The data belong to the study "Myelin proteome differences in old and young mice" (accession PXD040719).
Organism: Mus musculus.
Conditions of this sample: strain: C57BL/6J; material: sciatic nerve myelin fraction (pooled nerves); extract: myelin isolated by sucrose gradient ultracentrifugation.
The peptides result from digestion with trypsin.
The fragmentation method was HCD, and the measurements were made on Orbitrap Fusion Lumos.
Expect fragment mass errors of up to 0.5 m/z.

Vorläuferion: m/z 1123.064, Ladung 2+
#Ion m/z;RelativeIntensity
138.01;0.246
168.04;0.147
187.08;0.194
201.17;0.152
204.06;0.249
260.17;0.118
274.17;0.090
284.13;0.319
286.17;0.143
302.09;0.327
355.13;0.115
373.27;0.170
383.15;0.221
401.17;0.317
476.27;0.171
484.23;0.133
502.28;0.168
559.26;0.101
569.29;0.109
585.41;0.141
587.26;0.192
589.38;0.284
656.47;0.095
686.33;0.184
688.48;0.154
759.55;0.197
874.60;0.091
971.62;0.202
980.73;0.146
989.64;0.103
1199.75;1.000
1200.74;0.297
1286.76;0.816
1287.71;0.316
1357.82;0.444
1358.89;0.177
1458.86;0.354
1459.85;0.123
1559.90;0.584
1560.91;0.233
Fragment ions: y2 = 260.17, y4 = 476.27, y5 = 589.38, y6 = 688.48, y7 = 759.55, y8 = 874.60, y9 = 989.64, y11 = 1199.75, y12 = 1286.76, y13 = 1357.82, y14 = 1458.86, y15 = 1559.90, y19++ = 980.73, b2 = 187.08, b3 = 286.17, b4 = 383.15, b6 = 587.26, b7 = 686.33, b6-H2O = 569.29, a6 = 559.26, y9-H2O or y19-H2O++ = 971.62, y11 isotope = 1200.74, y12 isotope = 1287.71, y13 isotope = 1358.89, y14 isotope = 1459.85, y15 isotope = 1560.91
Leading candidate: GEVPCTVTTASPLDDAVLSELK
Match confidence: 0.99
Close rivals: none found
Modifications: none
Molecular formula: C96H161N23O36S
Matched intensity: 72%
Bond coverage: 16 of 21
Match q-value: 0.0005
Stretches of unproven order: G1-E2, C5-T6, P12-L13, S19-E20, L21-K22